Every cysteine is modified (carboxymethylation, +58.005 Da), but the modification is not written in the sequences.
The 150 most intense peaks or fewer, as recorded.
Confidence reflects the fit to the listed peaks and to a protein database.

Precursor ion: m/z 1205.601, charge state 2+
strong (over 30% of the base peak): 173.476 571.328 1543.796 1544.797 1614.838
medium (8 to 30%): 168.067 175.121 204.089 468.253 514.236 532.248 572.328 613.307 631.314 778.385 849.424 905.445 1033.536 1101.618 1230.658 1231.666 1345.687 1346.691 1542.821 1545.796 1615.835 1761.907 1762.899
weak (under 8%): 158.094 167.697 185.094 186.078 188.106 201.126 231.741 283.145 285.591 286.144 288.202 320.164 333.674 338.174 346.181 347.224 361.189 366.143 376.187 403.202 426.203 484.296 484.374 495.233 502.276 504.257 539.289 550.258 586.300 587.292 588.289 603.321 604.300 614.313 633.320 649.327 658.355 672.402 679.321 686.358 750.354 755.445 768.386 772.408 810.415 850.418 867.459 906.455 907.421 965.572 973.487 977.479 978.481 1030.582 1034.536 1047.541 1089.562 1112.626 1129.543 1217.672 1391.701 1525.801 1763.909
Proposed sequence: EGVYTVFAPTN(deam)EAFQALPLGER (confidence 99%)
Mods: deamidation on N11; Molecular formula: C110H164N26O35; Explained intensity: 60%; Bonds covered: 13 of 21; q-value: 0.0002; Observed mass: 2409.187 Da; Residues the ladder does not order: E1-V3, Y4-T5, P9-T10, F14-Q15, A16-L17, P18-L19, G20-E21
Annotation: 158.094 -> y(1)-17 | 175.121 -> y(1) | 201.126 -> internal TV | 286.144 -> b(3) | 320.164 -> internal GVY | 361.189 -> y(3) | 532.248 -> b(5)-18 | 550.258 -> b(5) | 571.328 -> y(5) | 572.328 -> y(5) isotope | 631.314 -> b(6)-18 | 649.327 -> b(6) | 755.445 -> y(7) | 772.408 -> y(14)^2 | 778.385 -> b(7)-18 | 849.424 -> b(8)-18 | 1030.582 -> y(9) | 1101.618 -> y(10) | 1230.658 -> y(11) | 1231.666 -> y(11) isotope | 1345.687 -> y(12) | 1346.691 -> y(12) isotope | 1525.801 -> y(14)-18 | 1543.796 -> y(14) | 1544.797 -> y(14) isotope | 1545.796 -> y(14) 2nd isotope | 1614.838 -> y(15) | 1615.835 -> y(15) isotope | 1761.907 -> y(16) | 1762.899 -> y(16) isotope | 1763.909 -> y(16) 2nd isotope

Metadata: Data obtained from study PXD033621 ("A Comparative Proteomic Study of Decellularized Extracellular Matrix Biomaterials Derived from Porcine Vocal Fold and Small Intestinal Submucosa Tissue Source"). Species: Sus scrofa. Sample details: material: small intestinal submucosa; treatment: decellularized (commercial). Enzyme used for proteolysis: trypsin. Instrument for these spectra: Orbitrap Fusion.